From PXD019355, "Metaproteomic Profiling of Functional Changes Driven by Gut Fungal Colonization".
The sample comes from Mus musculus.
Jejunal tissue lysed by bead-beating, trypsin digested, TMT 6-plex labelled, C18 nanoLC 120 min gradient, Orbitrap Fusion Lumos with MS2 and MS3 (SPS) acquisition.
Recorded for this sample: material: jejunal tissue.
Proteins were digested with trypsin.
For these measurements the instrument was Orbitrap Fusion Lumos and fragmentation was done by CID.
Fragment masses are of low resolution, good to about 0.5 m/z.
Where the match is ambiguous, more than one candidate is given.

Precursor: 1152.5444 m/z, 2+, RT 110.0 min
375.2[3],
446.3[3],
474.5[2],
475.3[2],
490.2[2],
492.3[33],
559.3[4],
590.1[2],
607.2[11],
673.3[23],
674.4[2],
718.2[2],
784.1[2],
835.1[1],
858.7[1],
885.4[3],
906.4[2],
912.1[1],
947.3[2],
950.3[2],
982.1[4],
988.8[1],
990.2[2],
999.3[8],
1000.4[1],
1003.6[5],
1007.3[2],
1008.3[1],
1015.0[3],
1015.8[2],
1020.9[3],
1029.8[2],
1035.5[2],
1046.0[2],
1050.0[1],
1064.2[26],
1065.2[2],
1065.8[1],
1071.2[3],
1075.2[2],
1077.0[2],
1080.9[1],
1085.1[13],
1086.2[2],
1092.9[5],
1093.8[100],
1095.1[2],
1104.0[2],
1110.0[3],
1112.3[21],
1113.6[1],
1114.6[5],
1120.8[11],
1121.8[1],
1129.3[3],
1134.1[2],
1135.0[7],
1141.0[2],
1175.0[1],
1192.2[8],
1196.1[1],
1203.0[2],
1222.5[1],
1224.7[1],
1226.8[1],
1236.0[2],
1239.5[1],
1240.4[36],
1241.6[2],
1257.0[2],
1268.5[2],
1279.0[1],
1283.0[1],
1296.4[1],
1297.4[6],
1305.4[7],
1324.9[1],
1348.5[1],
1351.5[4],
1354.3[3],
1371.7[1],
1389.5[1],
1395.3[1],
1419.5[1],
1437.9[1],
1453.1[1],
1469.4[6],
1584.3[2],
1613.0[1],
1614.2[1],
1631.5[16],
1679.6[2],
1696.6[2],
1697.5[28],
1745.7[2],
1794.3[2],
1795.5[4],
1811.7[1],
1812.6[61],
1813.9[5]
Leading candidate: (+229.16)-TDLNPDNLQGGDDLDPNYV (prob. 99%)
Chemical formula: C95[13C]4H151N24[15N]O38 | Calculated mass: 2303.0756 Da | Error: -0.6 ppm | Matched intensity: 47% | Bonds covered: 10 of 18 | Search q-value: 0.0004 | Protein match: Creatine kinase B-type (Ckb, Q04447) | Organism: Mus musculus | Neutral mass: 2303.074 Da | Stretches of unproven order: T1-L3, P5-D6, G11-D12, D13-L14, P16-V19
Explained peaks: b15 1812.6; b9 1240.4; b14 1697.5; y10 1064.2; b4 673.3; b8 1112.3; y15 1631.5; y5 607.2; b7 999.3; y11 1192.2; y12 1305.4; b12 1469.4; b10 1297.4; b3 559.3; b7-NH3 982.1; b15-NH3 1795.5; b6 885.4; b4 isotope 674.4; y9-NH3 990.2; y10 isotope 1065.2; b7 isotope 1000.4